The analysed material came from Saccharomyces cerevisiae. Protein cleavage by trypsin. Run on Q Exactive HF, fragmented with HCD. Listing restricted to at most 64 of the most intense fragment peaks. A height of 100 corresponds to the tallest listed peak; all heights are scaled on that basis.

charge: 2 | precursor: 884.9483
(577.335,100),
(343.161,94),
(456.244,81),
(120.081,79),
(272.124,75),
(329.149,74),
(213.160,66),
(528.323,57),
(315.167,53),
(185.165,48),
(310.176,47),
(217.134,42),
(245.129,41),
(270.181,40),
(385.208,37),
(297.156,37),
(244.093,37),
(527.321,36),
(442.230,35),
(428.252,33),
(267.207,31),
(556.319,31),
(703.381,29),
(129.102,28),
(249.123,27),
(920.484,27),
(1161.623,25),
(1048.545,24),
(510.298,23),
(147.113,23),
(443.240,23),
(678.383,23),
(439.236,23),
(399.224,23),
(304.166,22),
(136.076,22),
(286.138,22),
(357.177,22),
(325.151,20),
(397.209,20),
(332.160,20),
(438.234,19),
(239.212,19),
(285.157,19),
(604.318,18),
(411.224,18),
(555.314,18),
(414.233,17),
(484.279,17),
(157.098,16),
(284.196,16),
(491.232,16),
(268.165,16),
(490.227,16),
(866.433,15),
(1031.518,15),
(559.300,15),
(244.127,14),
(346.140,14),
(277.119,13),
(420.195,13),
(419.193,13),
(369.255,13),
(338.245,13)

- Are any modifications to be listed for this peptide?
  The answer is no.

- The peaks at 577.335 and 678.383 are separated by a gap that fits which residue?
  The difference is 101.048, which corresponds to threonine (T), residue mass 101.048.

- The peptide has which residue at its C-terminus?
  Lysine [K].

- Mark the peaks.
  120.081 -> Imm-F; 129.102 -> y1-H2O; 136.076 -> Imm-Y; 147.113 -> y1; 249.123 -> a2; 268.165 -> internal PGI; 277.119 -> b2; 310.176 -> y2; 332.160 -> internal FSP; 346.140 -> b3-H2O; 577.335 -> y5; 678.383 -> y6; 703.381 -> y12²⁺; 920.484 -> y8; 1031.518 -> y9-NH3; 1048.545 -> y9; 1161.623 -> y10

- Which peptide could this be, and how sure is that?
  EFSPFLQNQTPGIYK
Match confidence: secure

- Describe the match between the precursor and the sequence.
  Theoretical m/z 884.9489; mass error -0.6 ppm.

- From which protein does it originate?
  NADPH-dependent alpha-keto amide reductase (YDL124W, Q07551), residues 181 to 195.

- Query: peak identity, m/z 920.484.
  That's y8 at m/z 920.484, in other words the last 8 residues (NQTPGIYK), charge 1+.

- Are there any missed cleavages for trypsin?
  Zero.